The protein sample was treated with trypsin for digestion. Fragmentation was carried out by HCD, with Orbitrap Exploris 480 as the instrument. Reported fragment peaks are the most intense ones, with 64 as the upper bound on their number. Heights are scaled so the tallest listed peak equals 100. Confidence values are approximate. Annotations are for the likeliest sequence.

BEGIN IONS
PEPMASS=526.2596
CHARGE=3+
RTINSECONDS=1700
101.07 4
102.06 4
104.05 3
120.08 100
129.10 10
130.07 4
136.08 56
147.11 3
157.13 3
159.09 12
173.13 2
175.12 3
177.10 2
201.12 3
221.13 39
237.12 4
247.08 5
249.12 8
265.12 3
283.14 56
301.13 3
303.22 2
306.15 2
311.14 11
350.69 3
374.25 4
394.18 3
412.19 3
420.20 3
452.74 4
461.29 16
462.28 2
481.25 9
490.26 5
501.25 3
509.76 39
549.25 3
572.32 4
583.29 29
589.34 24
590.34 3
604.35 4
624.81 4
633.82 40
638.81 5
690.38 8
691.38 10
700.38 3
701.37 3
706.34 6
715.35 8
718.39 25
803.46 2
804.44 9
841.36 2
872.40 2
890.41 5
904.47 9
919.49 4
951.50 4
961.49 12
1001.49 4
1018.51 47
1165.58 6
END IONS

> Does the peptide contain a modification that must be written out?
No, there is none to report.

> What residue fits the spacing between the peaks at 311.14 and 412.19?
For a gap of 101.05, the match is threonine (T), with residue mass 101.05.

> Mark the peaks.
147.11 [y1+ +K]; 303.22 [y2+ +R]; 374.25 [y3+ +A]; 461.29 [y4+ +S]; 589.34 [y5+ +Q]; 718.39 [y6+ +E]; 904.47 [y7+ +W]; 452.74 [y7++]; 961.49 [y8+ +G]; 481.25 [y8++]; 1018.51 [y9+ +G]; 509.76 [y9++]; 1165.58 [y10+ +F]; 583.29 [y10++]; 633.82 [y11++ +T]; 715.35 [y12++ +Y]; 311.14 [b2+ +FY]; 412.19 [b3+ +T]; 129.10 [y1-H2O+]; 572.32 [y5-NH3+]; 700.38 [y6-H2O+]; 350.69 [y6-H2O++]; 624.81 [y11-H2O++]; 706.34 [y12-H2O++]; 394.18 [b3-H2O+]; 841.36 [b7-H2O+]; 283.14 [a2+]; 221.13 [int(TF-CO)]; 237.12 [int(YT-CO)]; 249.12 [int(TF)]; 265.12 [int(YT)]; 301.13 [int(GGW)]; 306.15 [int(TFG)]; 101.07 [immonium Q]; 102.06 [immonium E]; 120.08 [immonium F]; 136.08 [immonium Y]; 159.09 [immonium W]

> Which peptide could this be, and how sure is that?
1) FYTFGGWEQSARK, firm

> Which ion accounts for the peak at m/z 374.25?
Assignment for m/z 374.25: y3+, i.e. the last 3 residues (ARK), charge 1+.